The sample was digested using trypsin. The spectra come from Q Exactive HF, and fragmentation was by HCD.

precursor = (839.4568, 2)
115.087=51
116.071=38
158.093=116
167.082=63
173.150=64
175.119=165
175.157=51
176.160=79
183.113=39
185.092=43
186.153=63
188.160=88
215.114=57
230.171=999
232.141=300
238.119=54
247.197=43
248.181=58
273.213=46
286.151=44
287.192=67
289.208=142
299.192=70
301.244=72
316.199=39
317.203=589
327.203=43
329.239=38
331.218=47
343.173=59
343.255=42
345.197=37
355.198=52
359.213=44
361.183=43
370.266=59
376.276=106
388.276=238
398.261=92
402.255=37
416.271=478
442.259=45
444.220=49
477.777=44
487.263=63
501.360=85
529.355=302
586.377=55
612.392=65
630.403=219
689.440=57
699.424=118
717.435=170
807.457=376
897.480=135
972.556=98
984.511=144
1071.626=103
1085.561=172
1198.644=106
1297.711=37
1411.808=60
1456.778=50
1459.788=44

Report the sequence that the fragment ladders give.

Given a precursor m/z of 839.4568 and a charge of 2+, the neutral mass equals 1676.899 Da.

Starting from water plus a proton (19.018), the y series reads from the C-terminus:
y1 175.119: +156.101 = R
y2 232.141: +57.022 = G
y3 361.183: +129.042 = E
Delta (MH+ - last y): 1316.72 = residues not identified by this step

b ladder from the N-terminus, baseline proton = 1.007:
b1 317.203: +316.196 = S with the terminal +229.16
b2 416.271: +99.068 = V
b3 529.355: +113.084 = L/I
b4 630.403: +101.048 = T
b5 717.435: +87.032 = S
b(n) 972.556: +255.121 = residues not identified by this step
b(n) 1071.626: +99.070 = V

Given the precursor mass, the b ion at 1071.626 and the y ion at 361.183 break bonds that are 246.10 apart: a mass that would fit M(+15.99) + V

From these steps alone: [+229.1629]-SVLTS{255.121}V{246.10}EGR. Leu and Ile weigh the same, so both are written L.

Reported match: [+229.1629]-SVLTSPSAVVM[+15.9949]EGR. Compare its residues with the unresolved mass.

255.121: PSA, 255.122 by calculation
246.10: VM[+15.9949], 246.104 by calculation
Total: 1676.897 Da calculated, 1676.899 Da from the precursor.

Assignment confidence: 99%
Fragment ions:
175.119: y1
232.141: y2
361.183: y3
317.203: b1
416.271: b2
529.355: b3
630.403: b4
717.435: b5
972.556: b8
1071.626: b9
158.093: y1-NH3
215.114: y2-NH3
343.173: y3-H2O
444.220: y4-CH4SO
897.480: y9-CH4SO
984.511: y10-CH4SO
1085.561: y11-CH4SO
1198.644: y12-CH4SO
1297.711: y13-CH4SO
398.261: b2-H2O
612.392: b4-H2O
699.424: b5-H2O
289.208: a1
388.276: a2
501.360: a3
689.440: a5
807.457: precursor-CH4SO 2+
167.082: int(SP-H2O)
185.092: int(SP)
355.198: int(PSAV)
230.171: tag ion